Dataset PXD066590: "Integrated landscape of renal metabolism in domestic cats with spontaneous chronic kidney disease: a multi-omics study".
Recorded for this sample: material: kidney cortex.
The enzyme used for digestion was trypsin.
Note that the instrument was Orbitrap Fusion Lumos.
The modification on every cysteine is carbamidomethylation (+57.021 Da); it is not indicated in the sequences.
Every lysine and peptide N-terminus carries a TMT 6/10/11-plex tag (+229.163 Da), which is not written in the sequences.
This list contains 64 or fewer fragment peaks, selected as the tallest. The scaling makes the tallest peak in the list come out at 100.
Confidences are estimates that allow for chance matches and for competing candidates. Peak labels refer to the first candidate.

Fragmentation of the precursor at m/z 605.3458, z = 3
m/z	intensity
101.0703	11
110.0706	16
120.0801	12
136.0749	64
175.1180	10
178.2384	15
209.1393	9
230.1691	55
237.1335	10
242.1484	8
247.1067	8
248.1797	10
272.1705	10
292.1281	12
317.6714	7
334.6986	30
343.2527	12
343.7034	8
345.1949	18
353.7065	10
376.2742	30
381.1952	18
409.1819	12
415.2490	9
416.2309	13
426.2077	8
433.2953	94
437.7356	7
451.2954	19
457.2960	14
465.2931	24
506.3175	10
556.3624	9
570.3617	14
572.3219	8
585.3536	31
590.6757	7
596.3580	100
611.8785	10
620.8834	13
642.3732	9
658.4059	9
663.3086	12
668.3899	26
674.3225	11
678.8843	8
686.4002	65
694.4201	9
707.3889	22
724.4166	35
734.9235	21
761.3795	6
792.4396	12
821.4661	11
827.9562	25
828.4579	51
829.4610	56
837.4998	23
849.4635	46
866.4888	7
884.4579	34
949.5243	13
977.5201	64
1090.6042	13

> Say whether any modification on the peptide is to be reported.
No, none to report.

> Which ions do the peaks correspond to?
101.0703 -> imm(Q), 136.0749 -> imm(Y), 230.1691 -> cleaved tag, 242.1484 -> int(QL), 292.1281 -> int(YQ), 343.2527 -> b1, 376.2742 -> y1, 433.2953 -> y2, 457.2960 -> b2, 585.3536 -> b3, 596.3580 -> y3, 658.4059 -> a4, 668.3899 -> b4-H2O, 686.4002 -> b4, 707.3889 -> y4-NH3, 724.4166 -> y4, 821.4661 -> a5, 837.4998 -> y5, 849.4635 -> b5, 949.5243 -> a6, 977.5201 -> b6, 1090.6042 -> b7

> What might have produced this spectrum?
* INQTYQLQYGK (very strong, 99%)

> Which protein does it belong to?
Annexin (ANXA5, A0ABI7ZFW7), residues 145 to 155.